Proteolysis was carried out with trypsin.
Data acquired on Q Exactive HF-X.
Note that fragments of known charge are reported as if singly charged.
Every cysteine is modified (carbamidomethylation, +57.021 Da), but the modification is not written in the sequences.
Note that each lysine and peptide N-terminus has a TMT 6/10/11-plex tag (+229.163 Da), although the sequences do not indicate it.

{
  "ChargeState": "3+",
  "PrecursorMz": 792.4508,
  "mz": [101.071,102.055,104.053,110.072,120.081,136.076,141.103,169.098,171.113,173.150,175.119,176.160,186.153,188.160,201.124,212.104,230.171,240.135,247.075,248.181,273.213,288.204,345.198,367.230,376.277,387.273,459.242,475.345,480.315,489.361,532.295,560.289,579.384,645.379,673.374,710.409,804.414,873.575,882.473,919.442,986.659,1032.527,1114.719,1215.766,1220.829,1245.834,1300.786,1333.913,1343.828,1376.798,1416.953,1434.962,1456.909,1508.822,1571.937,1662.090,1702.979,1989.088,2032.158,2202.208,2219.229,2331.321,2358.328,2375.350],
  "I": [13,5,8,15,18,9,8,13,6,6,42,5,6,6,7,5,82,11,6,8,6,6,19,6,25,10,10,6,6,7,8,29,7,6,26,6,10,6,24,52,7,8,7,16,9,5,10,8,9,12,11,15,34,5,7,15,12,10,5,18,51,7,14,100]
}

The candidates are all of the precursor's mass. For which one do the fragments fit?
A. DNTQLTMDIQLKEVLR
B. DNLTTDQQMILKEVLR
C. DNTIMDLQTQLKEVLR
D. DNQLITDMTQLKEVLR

The answer is C.

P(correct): 99%
Assignments:
  101.071 Imm-Q
  102.055 Imm-E
  104.053 Imm-M
  175.119 y1
  230.171 intact tag
  288.204 y2
  345.198 b1
  387.273 y3
  459.242 b2
  532.295 a3
  560.289 b3
  645.379 a4
  673.374 b4
  804.414 b5
  873.575 y5
  919.442 b6
  986.659 y6
  1032.527 b7
  1114.719 y7
  1215.766 y8
  1343.828 y9
  1456.909 y10
  1571.937 y11
  1702.979 y12
  1989.088 b13
  2375.350 p